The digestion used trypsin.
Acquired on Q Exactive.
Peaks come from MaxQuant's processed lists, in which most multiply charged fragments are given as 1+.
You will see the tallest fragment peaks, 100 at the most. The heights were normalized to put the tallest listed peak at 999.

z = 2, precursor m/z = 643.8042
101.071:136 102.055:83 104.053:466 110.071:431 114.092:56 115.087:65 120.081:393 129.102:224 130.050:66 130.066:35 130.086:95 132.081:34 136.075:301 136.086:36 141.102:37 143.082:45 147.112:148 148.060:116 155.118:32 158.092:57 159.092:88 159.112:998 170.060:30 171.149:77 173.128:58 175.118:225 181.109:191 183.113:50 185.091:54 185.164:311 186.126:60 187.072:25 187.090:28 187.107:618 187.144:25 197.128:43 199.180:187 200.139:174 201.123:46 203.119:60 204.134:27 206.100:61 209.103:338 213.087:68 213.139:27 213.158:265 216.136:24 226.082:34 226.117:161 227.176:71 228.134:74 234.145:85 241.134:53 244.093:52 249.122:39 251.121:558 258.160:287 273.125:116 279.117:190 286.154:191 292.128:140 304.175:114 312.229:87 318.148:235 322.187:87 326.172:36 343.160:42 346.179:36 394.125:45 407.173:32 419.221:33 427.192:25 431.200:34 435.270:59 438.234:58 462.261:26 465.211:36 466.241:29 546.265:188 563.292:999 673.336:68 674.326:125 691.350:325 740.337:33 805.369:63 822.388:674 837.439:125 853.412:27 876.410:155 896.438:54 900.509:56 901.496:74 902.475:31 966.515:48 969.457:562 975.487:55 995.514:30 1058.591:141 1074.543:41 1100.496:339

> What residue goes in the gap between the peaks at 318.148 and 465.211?
The distance between the peaks is 147.063, which fits the residue mass of phenylalanine (F), 147.068.

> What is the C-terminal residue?
R, that is, arginine.

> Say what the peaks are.
175.118 = y1; 466.241 = y3; 563.292 = y4; 691.350 = y5; 346.179 = y5++; 822.388 = y6; 969.457 = y7; 1100.496 = y8; 187.107 = b2; 318.148 = b3; 465.211 = b4; 158.092 = y1-NH3; 546.265 = y4-NH3; 674.326 = y5-NH3; 805.369 = y6-NH3; 159.112 = a2; 226.117 = internal QP; 251.121 = internal MF-CO; 279.117 = internal MF; 292.128 = internal QY; 407.173 = internal FMQ; 101.071 = imm(Q); 104.053 = imm(M); 120.081 = imm(F); 136.075 = imm(Y)

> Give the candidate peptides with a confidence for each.
SVMFMQPQYR, probability 99%

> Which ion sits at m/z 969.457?
What appears at m/z 969.457 is y7, namely the last 7 residues (FMQPQYR), charge 1+.

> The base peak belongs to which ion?
m/z 563.292 is due to y4, that is, the last 4 residues (PQYR), charge 1+.

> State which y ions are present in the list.
y1, y3, y4, y5, y6, y7 and y8.

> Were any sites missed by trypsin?
Missed cleavages: none.